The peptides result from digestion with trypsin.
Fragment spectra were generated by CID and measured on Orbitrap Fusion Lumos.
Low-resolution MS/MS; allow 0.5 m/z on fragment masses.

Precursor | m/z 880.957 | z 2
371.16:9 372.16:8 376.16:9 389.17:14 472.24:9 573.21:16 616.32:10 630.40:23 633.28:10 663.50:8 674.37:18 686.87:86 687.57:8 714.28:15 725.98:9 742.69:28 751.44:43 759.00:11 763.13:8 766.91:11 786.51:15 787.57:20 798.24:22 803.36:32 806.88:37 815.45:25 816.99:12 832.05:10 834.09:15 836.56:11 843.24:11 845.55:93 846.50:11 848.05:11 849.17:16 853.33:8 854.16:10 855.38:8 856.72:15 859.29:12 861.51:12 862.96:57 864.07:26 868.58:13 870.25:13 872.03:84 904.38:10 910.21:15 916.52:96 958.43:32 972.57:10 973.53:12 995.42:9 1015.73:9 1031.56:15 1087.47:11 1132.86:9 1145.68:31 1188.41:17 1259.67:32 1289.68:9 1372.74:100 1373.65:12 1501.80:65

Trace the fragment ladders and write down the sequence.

Precursor neutral mass is 1759.899 Da (m/z 880.957, charge state 2+).

y ions read from the C-terminal end; the starting point is water plus a proton (19.018):
y? 389.17: +370.15 = a stretch that the mass alone does not identify
y? 616.32: +227.15 = a gap, perhaps A + R, or L/I + N, or Q + V
y? 845.55: +229.23 = a gap, perhaps D + N, or Q + T
y? 958.43: +112.88 = L/I
y? 1087.47: +129.04 = E
y? 1188.41: +100.94 = T
y? 1289.68: +101.27 = T
Last y ion to whole peptide (MH+): 471.23 = a gap, perhaps E + L/I, or N + Q, after taking off the terminal +229.16

b series read N-terminus first; origin at a proton (1.007):
b2 472.24: +471.23 = a gap, perhaps E + L/I, or N + Q, after taking off the terminal +229.16
b3 573.21: +100.97 = T
b4 674.37: +101.16 = T
b5 803.36: +128.99 = E
b6 916.52: +113.16 = L/I
b7 1031.56: +115.04 = D
b8 1145.68: +114.12 = N
b9 1259.67: +113.99 = N
b10 1372.74: +113.07 = L/I
b11 1501.80: +129.06 = E
(MH+ - H2O) less the final b ion: 241.10 = a gap, perhaps L/I + Q

Combined: [471.23]TTELDNNLE[241.10]. These steps give only the mass of each gap. L is written for L/I.

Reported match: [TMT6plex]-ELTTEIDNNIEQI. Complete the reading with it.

471.23 Da is [TMT6plex]-EL, whose residues add up to 471.290.
241.10 Da is QI, whose residues add up to 241.143.
Calculated mass 1759.904 Da; observed 1759.899 Da.

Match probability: 0.99
Interpreted peaks: 389.17: y(3) +EQI, 616.32: y(5) +NI, 845.55: y(7) +DN, 958.43: y(8) +I, 1087.47: y(9) +E, 1188.41: y(10) +T, 1289.68: y(11) +T, 472.24: b(2) +[TMT6plex]-EL, 573.21: b(3) +T, 674.37: b(4) +T, 803.36: b(5) +E, 916.52: b(6) +I, 1031.56: b(7) +D, 1145.68: b(8) +N, 1259.67: b(9) +N, 1372.74: b(10) +I, 1501.80: b(11) +E, 371.16: y(3)-18, 872.03: parent-18^2+, 846.50: y(7) 13C, 1373.65: b(10) 13C